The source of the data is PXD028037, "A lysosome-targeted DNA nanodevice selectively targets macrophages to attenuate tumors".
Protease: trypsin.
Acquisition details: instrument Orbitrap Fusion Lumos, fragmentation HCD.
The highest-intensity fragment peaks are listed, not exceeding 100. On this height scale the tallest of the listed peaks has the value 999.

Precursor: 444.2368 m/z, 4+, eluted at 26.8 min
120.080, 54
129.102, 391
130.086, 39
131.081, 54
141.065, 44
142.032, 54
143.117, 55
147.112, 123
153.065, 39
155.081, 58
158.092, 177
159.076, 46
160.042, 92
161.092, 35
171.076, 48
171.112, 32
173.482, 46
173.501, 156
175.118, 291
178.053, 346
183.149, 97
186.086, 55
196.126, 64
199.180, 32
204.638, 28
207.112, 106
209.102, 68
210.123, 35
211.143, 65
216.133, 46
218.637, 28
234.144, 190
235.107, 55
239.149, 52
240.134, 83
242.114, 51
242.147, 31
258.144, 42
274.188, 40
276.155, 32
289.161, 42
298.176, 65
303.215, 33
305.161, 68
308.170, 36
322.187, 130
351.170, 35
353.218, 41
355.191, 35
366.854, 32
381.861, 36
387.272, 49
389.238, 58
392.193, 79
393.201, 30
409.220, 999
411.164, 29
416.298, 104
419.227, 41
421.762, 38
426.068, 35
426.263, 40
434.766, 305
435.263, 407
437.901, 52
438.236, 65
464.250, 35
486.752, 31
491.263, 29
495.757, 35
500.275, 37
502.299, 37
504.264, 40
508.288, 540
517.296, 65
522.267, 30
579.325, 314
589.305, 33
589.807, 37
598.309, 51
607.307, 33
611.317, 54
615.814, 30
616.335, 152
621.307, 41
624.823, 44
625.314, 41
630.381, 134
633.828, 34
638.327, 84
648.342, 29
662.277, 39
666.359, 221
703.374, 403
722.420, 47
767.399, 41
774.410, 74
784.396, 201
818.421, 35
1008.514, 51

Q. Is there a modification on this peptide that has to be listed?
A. The answer is no.

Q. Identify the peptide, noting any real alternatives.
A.
* KVAHSDKPGSTSAVSFR: firm, 99%

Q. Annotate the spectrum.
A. immonium F 120.080, y1-NH3+ 158.092, y1+ 175.118, b4-NH3++ 210.123, b2-NH3+ 211.143, b4++ 218.637, internal-SAV-H2O 240.134, internal-PGS 242.114, internal-SAV 258.144, y2-NH3+ 305.161, internal-VAH 308.170, y2+ 322.187, y3-NH3+ 392.193, y3+ 409.220, internal-AHSD 411.164, y4-NH3+ 491.263, b10-NH3++ 495.757, b10++ 504.264, y4+ 508.288, y5+ 579.325, b12-H2O++ 589.305, b12-H2O++ isotope 589.807, b12++ 598.309, b13-H2O++ 624.823, b13-NH3++ 625.314, b13++ 633.828, b6+ 638.327, y6-H2O+ 648.342, y6+ 666.359, y7+ 767.399, y10+ 1008.514

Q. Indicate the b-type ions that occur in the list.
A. b4, b6, b10, b12 and b13.